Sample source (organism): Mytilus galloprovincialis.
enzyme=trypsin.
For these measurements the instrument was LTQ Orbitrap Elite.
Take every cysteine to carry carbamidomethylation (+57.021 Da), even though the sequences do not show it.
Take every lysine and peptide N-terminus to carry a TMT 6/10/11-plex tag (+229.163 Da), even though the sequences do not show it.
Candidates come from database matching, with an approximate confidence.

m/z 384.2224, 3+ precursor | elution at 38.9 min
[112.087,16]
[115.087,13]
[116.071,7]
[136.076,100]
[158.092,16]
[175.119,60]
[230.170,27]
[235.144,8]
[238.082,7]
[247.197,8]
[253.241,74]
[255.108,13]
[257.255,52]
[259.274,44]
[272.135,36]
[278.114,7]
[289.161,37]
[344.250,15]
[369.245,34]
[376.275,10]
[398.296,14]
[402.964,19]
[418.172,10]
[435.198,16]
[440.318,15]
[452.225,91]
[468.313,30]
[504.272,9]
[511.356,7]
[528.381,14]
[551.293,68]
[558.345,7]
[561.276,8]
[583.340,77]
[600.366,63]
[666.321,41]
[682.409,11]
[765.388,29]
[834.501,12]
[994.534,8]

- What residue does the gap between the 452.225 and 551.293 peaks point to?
  Delta = 99.068; match: valine (V) (residue mass 99.068).

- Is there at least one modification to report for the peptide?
  None to report.

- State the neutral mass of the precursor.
  The m/z less the proton mass (1.00728), all multiplied by 3, is 1149.645 Da.

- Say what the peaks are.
  imm R-NH3 = 112.09, imm Y = 136.08, y1-NH3 = 158.09, y1 = 175.12, cleaved tag = 230.17, y2-NH3 = 272.14, internal YN = 278.11, y2 = 289.16, y3-NH3 = 435.20, y3 = 452.23, b2-NH3 = 468.31, y4 = 551.29, b3-NH3 = 583.34, b3 = 600.37, y5 = 666.32, b4-NH3 = 682.41, y6 = 765.39

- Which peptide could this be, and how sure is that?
  * RVDVYNR (99%)

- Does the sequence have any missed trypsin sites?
  The peptide has 1, after R1.

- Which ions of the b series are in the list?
  b3.

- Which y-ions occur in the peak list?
  y1, y2, y3, y4, y5 and y6.

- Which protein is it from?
  Fucolectin tachylectin-4 pentraxin-1 domain-containing protein (MGAL_10B059956, A0A8B6E4M4), residues 143 to 149.